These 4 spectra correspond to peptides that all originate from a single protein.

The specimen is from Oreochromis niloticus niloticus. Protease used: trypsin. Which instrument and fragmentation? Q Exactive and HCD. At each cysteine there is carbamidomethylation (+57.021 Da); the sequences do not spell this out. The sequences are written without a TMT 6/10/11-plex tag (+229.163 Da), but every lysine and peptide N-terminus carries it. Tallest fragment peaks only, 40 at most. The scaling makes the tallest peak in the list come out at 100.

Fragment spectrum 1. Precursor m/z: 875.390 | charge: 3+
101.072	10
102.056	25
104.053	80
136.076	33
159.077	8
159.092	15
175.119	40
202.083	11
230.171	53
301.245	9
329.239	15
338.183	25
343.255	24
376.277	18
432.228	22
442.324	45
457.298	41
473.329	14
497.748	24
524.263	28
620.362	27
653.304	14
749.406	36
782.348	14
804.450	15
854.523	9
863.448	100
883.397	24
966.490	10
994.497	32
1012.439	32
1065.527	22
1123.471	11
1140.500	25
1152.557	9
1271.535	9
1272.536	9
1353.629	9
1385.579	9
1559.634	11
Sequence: VQYENMASSNMQETEEWYR
How sure: 0.99
Lower-ranked matches: none
Peak annotations:
mz,ion
175.119,y1
338.183,y2
524.263,y3
653.304,y4
782.348,y5
883.397,y6
1012.439,y7
1140.500,y8
1271.535,y9
1385.579,y10
1559.634,y12
329.239,b1
457.298,b2
620.362,b3
749.406,b4
863.448,b5
994.497,b6
1065.527,b7
1152.557,b8
1353.629,b10
1123.471,y8-NH3
301.245,a1
966.490,a6
159.077,AS internal
202.083,SN internal
101.072,imm(Q)
102.056,imm(E)
104.053,imm(M)
136.076,imm(Y)
159.092,imm(W)
230.171,whole tag
1272.536,y9 M+1

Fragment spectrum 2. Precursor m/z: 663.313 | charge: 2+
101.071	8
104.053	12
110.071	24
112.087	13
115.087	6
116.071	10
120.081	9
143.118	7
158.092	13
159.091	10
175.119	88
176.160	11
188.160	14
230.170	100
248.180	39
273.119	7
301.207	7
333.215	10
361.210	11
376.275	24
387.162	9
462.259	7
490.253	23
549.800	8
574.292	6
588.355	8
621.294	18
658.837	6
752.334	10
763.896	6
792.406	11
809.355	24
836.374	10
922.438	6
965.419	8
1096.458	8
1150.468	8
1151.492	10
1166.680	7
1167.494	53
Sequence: MEMMGLNDR
How sure: 0.99
Lower-ranked matches: none
Peak annotations:
mz,ion
175.119,y1
574.292,y5
836.374,y7
965.419,y8
361.210,b1
490.253,b2
621.294,b3
752.334,b4
809.355,b5
922.438,b6
158.092,y1-NH3
273.119,y2-NH3
387.162,y3-NH3
333.215,a1
462.259,a2
104.053,imm(M)
112.087,imm(R-NH3)
230.170,whole tag

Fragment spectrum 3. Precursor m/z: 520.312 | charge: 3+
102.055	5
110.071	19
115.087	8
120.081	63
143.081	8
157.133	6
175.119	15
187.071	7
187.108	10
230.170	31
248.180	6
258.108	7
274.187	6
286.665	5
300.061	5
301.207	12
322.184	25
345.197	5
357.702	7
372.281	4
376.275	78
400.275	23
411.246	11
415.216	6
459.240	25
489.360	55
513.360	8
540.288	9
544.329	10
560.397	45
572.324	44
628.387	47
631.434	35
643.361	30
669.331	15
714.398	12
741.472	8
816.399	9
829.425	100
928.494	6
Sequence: DNLAADVAALK
How sure: 0.99
Lower-ranked matches: none
Peak annotations:
mz,ion
376.275,y1
489.360,y2
560.397,y3
631.434,y4
345.197,b1
459.240,b2
572.324,b3
643.361,b4
714.398,b5
829.425,b6
928.494,b7
544.329,a3
115.087,AA-CO internal
143.081,AA internal
187.071,AD internal
258.108,AAD internal
230.170,whole tag
Probably mixed in: AVIDLFEEHVR [z=3] - y1 175.119, y2 274.187, b2 400.275, y3 411.246, b3 513.360, y4 540.288, b4 628.387, y5 669.331, b5 741.472, y6 816.399

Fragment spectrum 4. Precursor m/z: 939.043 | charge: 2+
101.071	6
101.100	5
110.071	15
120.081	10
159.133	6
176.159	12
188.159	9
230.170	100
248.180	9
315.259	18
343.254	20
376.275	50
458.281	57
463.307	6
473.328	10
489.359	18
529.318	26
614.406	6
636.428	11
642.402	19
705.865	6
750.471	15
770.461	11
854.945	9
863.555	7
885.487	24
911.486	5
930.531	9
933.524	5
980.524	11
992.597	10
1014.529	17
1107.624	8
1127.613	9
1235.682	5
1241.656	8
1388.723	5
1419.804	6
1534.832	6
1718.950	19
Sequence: IDALQDEINFLK
How sure: 0.99
Lower-ranked matches: none
Peak annotations:
mz,ion
376.275,y1
489.359,y2
636.428,y3
750.471,y4
863.555,y5
992.597,y6
1107.624,y7
1235.682,y8
1419.804,y10
1534.832,y11
343.254,b1
458.281,b2
529.318,b3
642.402,b4
770.461,b5
885.487,b6
1014.529,b7
1127.613,b8
1241.656,b9
1388.723,b10
315.259,a1
614.406,a4
930.531,precursor-NH3^2
101.071,imm(Q)
120.081,imm(F)
230.170,whole tag

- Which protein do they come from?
  Glial fibrillary acidic protein (GFAP, A0A669EJD5).

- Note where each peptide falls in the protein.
  MEMMGLNDR (91-99), DNLAADVAALK (162-172), IDALQDEINFLK (210-221), VQYENMASSNMQETEEWYR (260-278).

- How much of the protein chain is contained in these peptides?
  Sequence coverage is 11% (51 of 453 residues).